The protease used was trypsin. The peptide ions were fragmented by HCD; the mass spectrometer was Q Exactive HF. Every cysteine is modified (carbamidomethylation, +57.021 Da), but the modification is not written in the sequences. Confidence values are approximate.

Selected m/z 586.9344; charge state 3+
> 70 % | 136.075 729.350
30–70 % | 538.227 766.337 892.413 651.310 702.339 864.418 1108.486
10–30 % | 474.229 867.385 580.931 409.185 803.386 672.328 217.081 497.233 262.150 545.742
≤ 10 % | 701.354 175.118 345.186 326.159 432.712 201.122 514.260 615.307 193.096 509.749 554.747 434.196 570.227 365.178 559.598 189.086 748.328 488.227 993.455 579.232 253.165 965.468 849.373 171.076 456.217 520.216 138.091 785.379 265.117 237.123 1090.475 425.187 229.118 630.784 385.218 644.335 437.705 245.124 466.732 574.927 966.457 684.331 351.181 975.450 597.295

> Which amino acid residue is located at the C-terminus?
Arginine, written R.

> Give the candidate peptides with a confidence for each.
LRDETGGYTDLEM[+15.9949]SR
Certainty: very strong
Other possibilities: none found

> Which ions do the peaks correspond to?
136.075,Imm-Y
729.350,b7
538.227,y4
766.337,y6
892.413,b8
651.310,y5
702.339,y6-CH4SO
864.418,a8
1108.486,b10
474.229,y4-CH4SO
867.385,y7
580.931,precursor-H2O(3+)
409.185,y3
803.386,y7-CH4SO
672.328,b6
217.081,int TD
497.233,b9(2+)
262.150,y2
545.742,b10-H2O(2+)
701.354,a7
175.118,y1
345.186,y3-CH4SO
326.159,y5(2+)
201.122,int DL-CO
514.260,b4
615.307,b5
554.747,b10(2+)
434.196,y7(2+)
365.178,b7(2+)
189.086,int TD-CO
748.328,y6-H2O
488.227,b9-H2O(2+)
993.455,b9
253.165,b2-NH3
965.468,a9
849.373,y7-H2O
520.216,y4-H2O
265.117,int YT
237.123,int YT-CO
1090.475,b10-H2O
425.187,y7-H2O(2+)
229.118,int DL
385.218,b3
644.335,a6
437.705,b8-H2O(2+)
245.124,y2-NH3
975.450,b9-H2O
597.295,b5-H2O

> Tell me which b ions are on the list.
b3, b4, b5, b6, b7, b8, b9 and b10.